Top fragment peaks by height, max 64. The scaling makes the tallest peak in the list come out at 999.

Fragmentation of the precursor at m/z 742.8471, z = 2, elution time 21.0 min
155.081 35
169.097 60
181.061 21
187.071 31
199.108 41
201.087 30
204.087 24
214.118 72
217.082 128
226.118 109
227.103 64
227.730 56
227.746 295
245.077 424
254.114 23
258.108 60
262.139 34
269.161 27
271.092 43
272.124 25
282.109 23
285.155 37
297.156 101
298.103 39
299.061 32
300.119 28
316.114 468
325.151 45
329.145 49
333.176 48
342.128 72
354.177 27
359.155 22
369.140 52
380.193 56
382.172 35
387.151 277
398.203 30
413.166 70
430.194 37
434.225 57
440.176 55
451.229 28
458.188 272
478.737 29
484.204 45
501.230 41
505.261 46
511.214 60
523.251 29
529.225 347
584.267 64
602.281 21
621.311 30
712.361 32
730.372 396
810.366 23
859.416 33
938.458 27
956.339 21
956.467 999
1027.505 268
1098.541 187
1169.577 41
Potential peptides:
1. DEAAAAPEPGAATADK	high
Precursor mass error: +0.4 ppm
Backbone bonds with an ion: 11 of 15
Assigned peaks: int. PG = 155.081 | int. AP = 169.097 | int. AD = 187.071 | int. PE-CO = 199.108 | int. EA = 201.087 | int. AAA = 214.118 | a2 = 217.082 | int. PGA = 226.118 | int. PE = 227.103 | b2 = 245.077 | int. EAA-H2O = 254.114 | y2 = 262.139 | int. EAA = 272.124 | int. AAAA = 285.155 | int. PGAA = 297.156 | b3-H2O = 298.103 | b3 = 316.114 | y3 = 333.176 | a4 = 359.155 | b4-H2O = 369.140 | b4 = 387.151 | int. PGAAT = 398.203 | a5 = 430.194 | y4 = 434.225 | b5-H2O = 440.176 | b5 = 458.188 | y10²⁺ = 478.737 | a6 = 501.230 | y5 = 505.261 | b6-H2O = 511.214 | int. PEPGAA = 523.251 | b6 = 529.225 | y8-H2O = 712.361 | y8 = 730.372 | y9 = 859.416 | y10-H2O = 938.458 | y10 = 956.467 | y11 = 1027.505 | y12 = 1098.541 | y13 = 1169.577

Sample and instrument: The digestion used trypsin. Fragmented by HCD.